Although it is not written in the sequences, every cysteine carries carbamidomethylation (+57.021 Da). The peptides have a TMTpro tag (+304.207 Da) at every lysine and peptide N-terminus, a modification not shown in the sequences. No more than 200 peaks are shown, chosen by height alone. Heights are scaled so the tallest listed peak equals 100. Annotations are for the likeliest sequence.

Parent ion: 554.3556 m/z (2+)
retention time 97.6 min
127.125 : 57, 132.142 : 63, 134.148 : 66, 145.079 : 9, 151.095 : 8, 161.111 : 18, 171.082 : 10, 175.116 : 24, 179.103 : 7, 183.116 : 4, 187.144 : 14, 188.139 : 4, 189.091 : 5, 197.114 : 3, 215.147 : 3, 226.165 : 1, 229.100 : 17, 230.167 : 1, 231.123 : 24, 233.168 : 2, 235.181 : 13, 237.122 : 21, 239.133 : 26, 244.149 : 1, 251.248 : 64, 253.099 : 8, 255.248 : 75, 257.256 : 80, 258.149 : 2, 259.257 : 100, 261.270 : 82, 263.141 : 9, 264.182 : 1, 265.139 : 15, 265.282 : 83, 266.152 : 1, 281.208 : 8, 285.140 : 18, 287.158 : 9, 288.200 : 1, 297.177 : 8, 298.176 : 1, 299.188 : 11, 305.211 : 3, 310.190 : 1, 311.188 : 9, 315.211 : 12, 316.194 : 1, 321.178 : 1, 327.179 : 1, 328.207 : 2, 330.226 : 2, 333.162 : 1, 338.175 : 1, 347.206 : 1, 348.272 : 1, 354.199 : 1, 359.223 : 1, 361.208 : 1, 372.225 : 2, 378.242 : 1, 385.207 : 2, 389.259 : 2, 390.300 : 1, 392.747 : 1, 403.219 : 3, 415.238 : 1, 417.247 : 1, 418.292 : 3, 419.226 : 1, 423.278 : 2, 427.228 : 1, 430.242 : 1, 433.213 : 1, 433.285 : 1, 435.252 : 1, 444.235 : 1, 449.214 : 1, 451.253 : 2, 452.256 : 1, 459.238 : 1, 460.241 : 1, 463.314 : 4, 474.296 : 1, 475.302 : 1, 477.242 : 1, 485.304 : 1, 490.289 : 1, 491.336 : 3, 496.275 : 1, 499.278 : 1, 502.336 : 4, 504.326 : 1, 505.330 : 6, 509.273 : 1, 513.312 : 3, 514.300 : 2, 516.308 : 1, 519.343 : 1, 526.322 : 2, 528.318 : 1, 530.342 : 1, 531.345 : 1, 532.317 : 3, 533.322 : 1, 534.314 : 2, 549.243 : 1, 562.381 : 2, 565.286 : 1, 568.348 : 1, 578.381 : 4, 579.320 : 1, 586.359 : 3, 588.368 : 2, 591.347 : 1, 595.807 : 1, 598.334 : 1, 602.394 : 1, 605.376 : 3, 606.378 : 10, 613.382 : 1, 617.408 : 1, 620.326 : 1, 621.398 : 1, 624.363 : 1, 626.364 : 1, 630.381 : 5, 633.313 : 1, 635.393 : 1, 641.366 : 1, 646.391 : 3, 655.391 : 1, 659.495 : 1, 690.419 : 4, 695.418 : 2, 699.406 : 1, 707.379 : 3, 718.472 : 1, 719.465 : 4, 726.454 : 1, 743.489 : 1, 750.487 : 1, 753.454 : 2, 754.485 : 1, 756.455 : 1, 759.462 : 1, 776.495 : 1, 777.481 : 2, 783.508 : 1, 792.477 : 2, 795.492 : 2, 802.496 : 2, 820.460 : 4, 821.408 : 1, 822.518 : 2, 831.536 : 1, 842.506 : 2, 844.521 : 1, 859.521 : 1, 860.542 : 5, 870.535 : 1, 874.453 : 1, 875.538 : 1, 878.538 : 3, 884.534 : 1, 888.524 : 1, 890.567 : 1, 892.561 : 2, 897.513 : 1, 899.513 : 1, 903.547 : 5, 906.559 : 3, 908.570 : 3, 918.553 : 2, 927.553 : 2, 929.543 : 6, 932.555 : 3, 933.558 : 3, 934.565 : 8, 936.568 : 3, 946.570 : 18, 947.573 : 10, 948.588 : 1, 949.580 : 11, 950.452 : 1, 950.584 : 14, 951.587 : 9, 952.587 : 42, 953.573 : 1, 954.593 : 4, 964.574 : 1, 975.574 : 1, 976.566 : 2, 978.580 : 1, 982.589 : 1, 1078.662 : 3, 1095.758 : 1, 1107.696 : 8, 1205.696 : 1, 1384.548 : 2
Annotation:
ion	m/z
reporter	127.125
reporter	132.142
reporter	134.148
y1	175.116
y2	288.200
y3-17	372.225
a1	390.300
b1	418.292
y4-17	485.304
y4	502.336
b2	505.330
a3	578.381
y5-17	586.359
b3-18	588.368
b3	606.378
y6	690.419
b4	719.465
b5-18	802.496
Possible sequences:
* LSTLTLR: fairly confident
Modifications: only the fixed ones
Formula: C43[13C]7H91N11[15N]2O14
Calculated monoisotopic mass: 1106.6984 Da
Matched intensity: 19%
Bond coverage: 6 of 6
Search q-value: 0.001
Residues the ladder does not order: none

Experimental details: The sample analysed here came from Cricetulus griseus. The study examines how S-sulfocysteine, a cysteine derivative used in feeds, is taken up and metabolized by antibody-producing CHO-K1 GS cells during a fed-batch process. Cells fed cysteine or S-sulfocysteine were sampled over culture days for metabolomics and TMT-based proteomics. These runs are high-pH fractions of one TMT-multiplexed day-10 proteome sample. Experimental condition: run type: fraction series; strain: CHO-K1 GS; material: cells; extract: tryptic peptides, high pH reversed-phase fraction; fraction: fraction 4. Proteolysis was carried out with trypsin. The data come from timsTOF Pro.